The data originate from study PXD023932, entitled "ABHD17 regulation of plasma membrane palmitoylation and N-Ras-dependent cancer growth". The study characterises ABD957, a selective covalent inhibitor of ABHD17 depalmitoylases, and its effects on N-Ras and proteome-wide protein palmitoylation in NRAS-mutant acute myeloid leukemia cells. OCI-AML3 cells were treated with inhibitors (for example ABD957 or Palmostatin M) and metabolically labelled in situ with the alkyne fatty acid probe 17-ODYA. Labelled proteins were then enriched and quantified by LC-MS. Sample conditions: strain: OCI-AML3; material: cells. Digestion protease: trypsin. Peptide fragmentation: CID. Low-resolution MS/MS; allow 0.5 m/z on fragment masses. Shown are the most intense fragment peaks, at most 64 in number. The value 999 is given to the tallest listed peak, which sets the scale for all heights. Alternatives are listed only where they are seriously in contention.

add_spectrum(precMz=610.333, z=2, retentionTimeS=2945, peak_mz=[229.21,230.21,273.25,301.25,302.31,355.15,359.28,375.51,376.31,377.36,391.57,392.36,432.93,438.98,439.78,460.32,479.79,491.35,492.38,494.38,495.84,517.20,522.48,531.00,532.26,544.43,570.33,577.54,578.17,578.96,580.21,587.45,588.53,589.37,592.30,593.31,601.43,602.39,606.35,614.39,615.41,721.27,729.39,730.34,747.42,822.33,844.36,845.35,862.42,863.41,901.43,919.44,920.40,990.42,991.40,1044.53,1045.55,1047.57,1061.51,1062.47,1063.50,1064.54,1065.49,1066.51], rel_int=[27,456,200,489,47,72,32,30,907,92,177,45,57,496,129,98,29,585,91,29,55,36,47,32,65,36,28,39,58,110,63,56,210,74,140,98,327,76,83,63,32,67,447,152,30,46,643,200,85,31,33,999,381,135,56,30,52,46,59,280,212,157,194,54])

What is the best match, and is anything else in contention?
(tmt)-APTDDDK(tmt) (0.99)

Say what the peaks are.
273.25,a1
301.25,b1
359.28,y1-17
376.31,y1
377.36,y1 iso1
460.32,y6(2+)
491.35,y2
492.38,y2 iso1
601.43,precursor-18(2+)
606.35,y3
614.39,b4
615.41,b4 iso1
729.39,b5
730.34,b5 iso1
844.36,b6
845.35,b6 iso1
901.43,y6-18
919.44,y6
920.40,y6 iso1

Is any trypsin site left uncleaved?
No missed cleavages.